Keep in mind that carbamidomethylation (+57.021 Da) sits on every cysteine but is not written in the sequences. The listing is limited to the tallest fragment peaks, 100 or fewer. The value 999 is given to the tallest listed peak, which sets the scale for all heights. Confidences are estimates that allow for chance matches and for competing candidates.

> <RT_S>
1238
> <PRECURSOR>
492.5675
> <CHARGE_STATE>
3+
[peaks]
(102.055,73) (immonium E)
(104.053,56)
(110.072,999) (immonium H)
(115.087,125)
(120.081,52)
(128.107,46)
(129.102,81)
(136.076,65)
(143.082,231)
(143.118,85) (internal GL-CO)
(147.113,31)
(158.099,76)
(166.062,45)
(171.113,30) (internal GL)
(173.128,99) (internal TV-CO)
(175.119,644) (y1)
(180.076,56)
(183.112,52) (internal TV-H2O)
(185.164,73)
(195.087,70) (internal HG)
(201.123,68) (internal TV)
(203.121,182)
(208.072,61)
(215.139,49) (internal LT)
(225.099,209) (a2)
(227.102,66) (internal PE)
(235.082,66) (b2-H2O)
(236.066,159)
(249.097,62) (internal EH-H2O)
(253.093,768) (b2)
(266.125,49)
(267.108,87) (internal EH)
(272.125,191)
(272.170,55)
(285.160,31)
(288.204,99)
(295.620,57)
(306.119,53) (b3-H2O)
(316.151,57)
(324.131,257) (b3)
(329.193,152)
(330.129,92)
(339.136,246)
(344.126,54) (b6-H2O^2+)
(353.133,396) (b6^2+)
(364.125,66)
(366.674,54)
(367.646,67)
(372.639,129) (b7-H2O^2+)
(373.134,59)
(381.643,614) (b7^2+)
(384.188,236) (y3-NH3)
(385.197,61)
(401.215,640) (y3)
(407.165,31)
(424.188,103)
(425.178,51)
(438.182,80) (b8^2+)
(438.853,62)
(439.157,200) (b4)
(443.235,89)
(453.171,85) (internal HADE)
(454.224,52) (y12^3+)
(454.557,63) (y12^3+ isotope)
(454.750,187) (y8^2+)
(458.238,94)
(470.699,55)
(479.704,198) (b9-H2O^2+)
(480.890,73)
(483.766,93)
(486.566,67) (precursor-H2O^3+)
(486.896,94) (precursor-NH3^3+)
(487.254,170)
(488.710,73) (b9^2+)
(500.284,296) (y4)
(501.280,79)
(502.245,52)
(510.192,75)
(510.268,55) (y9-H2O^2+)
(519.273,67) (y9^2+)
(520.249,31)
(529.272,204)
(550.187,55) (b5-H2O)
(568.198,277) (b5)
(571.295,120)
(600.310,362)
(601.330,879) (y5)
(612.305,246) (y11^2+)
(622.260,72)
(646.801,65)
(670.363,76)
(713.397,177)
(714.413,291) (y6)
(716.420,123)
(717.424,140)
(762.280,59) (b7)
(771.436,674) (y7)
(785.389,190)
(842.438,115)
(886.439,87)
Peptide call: DHADEHGLTVPER (99%)
Modified residues: none; Theoretical neutral mass: 1474.6801 Da; Error: +0.4 ppm; Share of listed intensity explained: 64%; Cleavages seen: 11 of 12; From protein: Lsr2 protein (FRAAL2476, Q0RMX1); Protein positions: 113-125; Protein's organism: Frankia alni; Measured neutral mass: 1474.681 Da; Stretches of unproven order: P11-E12

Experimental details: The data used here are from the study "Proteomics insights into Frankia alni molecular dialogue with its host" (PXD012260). Species: Frankia alni ACN14a. Conditions of this sample: strain: ACN14a. The peptides come from proteins digested with trypsin. These spectra were measured on Q Exactive.